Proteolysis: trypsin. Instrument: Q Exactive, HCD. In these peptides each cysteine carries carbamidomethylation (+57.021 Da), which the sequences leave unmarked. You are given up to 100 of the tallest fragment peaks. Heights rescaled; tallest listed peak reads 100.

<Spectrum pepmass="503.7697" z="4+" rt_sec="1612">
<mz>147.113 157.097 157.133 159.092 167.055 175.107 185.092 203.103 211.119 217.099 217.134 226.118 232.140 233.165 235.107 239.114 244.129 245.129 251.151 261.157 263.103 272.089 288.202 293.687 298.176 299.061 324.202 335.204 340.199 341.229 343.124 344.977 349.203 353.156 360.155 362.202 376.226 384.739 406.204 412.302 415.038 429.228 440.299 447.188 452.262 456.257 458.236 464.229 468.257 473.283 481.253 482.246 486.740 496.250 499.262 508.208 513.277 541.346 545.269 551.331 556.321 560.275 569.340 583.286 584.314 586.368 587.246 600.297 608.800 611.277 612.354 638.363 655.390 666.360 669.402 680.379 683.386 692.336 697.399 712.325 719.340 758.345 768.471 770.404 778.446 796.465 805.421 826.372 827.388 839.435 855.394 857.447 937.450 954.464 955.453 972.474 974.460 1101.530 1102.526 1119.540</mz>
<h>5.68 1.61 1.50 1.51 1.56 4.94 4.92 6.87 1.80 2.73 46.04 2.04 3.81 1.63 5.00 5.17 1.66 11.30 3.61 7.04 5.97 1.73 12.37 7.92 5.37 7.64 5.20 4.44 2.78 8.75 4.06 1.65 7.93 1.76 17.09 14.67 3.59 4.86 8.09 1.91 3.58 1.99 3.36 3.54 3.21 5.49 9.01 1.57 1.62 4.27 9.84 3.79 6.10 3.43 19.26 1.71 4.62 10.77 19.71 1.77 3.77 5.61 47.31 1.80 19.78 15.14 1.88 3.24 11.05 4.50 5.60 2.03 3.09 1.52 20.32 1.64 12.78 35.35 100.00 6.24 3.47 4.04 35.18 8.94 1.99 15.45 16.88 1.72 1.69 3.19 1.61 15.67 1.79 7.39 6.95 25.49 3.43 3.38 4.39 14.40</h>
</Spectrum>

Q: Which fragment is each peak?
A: {"y1": 147.11, "y2": 261.16, "y3": 362.20, "y4": 499.26, "y6": 683.39, "y8": 857.45, "y8++": 429.23, "y9": 972.47, "y9++": 486.74, "y10": 1119.54, "y10++": 560.28, "y11++": 608.80, "y11+++": 406.20, "b3": 341.23, "b4": 440.30, "b5": 569.34, "b6": 697.40, "b6++": 349.20, "b7": 796.47, "y2-NH3": 244.13, "y4-H2O": 481.25, "y6-NH3": 666.36, "y8-H2O": 839.44, "y9-H2O": 954.46, "y9-NH3": 955.45, "y10-H2O": 1101.53, "y10-NH3": 1102.53, "b3-NH3": 324.20, "b5-H2O": 551.33, "b6-NH3": 680.38, "b6-H2O++": 340.20, "a2": 157.13, "a4": 412.30, "a5": 541.35, "a6": 669.40, "a7": 768.47, "int. HT-CO": 211.12, "int. PF-CO": 217.13, "int. FD-CO": 235.11, "int. HT": 239.11, "int. PF": 245.13, "int. LH": 251.15, "int. FD": 263.10, "int. HTN": 353.16, "int. PFD": 360.16, "int. PFDS": 447.19, "int. ARVE": 456.26, "int. RVEQ": 513.28}

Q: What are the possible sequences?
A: IARVEQVPFDSSALHTNK 99%

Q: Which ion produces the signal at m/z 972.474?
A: Peak m/z 972.474 -> y9: the last 9 residues (DSSALHTNK), charge 1+.